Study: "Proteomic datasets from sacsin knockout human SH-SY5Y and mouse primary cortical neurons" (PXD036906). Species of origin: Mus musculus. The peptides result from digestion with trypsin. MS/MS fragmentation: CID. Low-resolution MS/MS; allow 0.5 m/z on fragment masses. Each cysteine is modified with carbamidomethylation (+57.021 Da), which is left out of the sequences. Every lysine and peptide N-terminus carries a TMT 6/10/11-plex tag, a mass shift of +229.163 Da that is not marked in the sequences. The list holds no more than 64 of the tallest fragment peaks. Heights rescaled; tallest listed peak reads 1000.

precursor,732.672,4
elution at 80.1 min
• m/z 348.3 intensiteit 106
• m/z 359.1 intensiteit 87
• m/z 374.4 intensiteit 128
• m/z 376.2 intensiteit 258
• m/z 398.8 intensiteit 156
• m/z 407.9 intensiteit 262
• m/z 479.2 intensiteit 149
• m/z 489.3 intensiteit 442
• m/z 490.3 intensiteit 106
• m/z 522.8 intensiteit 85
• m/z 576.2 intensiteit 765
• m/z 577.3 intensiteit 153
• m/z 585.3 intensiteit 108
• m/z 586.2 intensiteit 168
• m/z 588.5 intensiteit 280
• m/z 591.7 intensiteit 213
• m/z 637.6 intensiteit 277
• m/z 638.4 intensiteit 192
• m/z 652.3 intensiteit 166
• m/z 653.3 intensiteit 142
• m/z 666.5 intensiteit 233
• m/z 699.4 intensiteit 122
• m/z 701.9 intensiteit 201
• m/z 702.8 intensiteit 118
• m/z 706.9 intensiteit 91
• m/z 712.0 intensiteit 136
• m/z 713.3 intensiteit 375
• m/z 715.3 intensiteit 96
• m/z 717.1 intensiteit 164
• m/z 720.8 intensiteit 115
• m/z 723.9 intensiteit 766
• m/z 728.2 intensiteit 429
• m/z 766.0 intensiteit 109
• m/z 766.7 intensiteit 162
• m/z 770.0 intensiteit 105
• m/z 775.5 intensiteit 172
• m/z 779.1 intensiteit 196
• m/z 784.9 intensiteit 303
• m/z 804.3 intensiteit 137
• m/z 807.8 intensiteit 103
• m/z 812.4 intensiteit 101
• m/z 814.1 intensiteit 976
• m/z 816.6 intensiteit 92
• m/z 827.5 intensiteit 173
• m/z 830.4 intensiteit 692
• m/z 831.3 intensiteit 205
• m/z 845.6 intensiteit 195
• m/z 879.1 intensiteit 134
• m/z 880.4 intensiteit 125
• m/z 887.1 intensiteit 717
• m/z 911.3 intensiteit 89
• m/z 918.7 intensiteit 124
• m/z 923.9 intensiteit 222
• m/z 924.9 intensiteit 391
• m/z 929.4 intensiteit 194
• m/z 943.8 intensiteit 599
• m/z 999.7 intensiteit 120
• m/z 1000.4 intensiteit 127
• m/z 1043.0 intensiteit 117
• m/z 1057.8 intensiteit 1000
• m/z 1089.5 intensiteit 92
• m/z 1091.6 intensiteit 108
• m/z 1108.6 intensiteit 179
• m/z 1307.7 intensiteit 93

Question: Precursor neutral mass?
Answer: Subtract 1.00728 from the m/z and multiply the result by 4: 2926.659 Da.

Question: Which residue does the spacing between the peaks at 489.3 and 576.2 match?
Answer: The gap is 86.9, which matches serine (S), residue mass 87.0.

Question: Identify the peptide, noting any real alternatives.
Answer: CKPISMVGAEQLLLDTHSLK [0.99]

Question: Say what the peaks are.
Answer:
359.1  y1-NH3
374.4  b2 2+
376.2  y1
407.9  y5 2+
479.2  b4 2+
489.3  y2
490.3  y2 iso1
522.8  b5 2+
576.2  y3
577.3  y3 iso1
588.5  b6 2+
666.5  b8 2+
701.9  b9 2+
713.3  y4
728.2  precursor-H2O 4+
766.7  b10 2+
784.9  b17 3+
814.1  b18 3+ or y5
827.5  y13 2+
830.4  b11 2+
887.1  b12 2+
911.3  y6-H2O
929.4  y6
943.8  b13 2+
1000.4  b14 2+
1057.8  b15 2+

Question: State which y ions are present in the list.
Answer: y1, y2, y3, y4, y5, y6 and y13.